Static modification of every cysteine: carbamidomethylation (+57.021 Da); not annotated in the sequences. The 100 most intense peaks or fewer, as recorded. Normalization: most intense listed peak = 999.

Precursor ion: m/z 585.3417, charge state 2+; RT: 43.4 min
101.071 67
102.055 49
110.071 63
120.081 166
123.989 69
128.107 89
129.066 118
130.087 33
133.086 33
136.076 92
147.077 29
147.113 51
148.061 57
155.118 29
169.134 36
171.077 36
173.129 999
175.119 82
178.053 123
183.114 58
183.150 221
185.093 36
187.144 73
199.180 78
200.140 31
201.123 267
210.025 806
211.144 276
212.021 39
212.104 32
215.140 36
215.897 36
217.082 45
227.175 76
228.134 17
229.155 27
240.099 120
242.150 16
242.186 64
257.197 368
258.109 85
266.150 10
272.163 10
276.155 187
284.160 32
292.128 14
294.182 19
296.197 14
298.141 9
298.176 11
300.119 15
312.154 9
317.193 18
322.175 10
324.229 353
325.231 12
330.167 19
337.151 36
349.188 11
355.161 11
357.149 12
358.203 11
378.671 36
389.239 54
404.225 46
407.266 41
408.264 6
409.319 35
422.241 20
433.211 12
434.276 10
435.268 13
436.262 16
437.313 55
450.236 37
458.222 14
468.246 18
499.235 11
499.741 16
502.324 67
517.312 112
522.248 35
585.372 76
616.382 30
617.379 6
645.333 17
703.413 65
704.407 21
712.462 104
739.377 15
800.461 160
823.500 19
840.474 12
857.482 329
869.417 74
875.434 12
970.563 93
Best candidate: SIEQPILLKE, probability 0.80 / anything else, probability 0.20
Observed mass: 1168.669 Da
Fragment annotation:
a2 173.13
internal-PIL 324.23
b2 201.12
y2 276.16
y6 712.46
y4 502.32
imm. Q 101.07
b2-H2O 183.11
y1 148.06
internal-PILL 437.31
y3 389.24
imm. E 102.06
internal-EQP-H2O 337.15
y7-NH3 823.50
b3 330.17
internal-IEQP 468.25
b4 458.22
internal-PIL+i 325.23
internal-EQP 355.16
b3-H2O 312.15

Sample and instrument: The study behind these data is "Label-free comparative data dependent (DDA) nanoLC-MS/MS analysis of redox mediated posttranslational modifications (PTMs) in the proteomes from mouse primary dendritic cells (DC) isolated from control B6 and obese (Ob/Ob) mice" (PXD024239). Species: Mus musculus. Digestion enzyme: trypsin. Acquired on Q Exactive HF.